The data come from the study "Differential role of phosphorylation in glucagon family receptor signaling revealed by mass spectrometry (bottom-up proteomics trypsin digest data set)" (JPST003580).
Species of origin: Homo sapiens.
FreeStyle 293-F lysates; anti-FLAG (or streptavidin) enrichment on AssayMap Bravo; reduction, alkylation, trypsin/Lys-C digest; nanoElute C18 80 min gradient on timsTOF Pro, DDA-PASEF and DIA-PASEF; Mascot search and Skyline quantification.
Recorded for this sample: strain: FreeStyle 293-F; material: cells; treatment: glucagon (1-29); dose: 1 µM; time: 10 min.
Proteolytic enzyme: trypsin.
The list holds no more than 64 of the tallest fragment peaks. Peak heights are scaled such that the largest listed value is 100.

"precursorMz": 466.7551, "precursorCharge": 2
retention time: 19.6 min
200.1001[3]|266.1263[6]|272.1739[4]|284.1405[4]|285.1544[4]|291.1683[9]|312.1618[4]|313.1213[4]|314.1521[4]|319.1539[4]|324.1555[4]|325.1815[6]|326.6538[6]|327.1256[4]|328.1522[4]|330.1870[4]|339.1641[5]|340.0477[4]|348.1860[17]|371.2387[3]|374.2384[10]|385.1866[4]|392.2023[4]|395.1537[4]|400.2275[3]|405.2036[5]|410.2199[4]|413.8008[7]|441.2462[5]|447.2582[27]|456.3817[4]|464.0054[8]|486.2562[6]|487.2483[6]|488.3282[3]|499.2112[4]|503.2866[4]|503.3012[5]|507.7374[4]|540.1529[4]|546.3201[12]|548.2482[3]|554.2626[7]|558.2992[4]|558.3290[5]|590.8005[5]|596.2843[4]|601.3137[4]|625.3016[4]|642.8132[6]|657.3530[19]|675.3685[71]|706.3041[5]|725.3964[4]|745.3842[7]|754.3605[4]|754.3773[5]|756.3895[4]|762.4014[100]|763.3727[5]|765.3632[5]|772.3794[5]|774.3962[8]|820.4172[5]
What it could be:
#1 (+57.02)-LSEVVGSGK, medium
Fragment annotation: y3 291.1683, y4 348.1860, y5 447.2582, b4 486.2562, y6 546.3201, y7-H2O 657.3530, y7 675.3685, y8-NH3 745.3842, y8 762.4014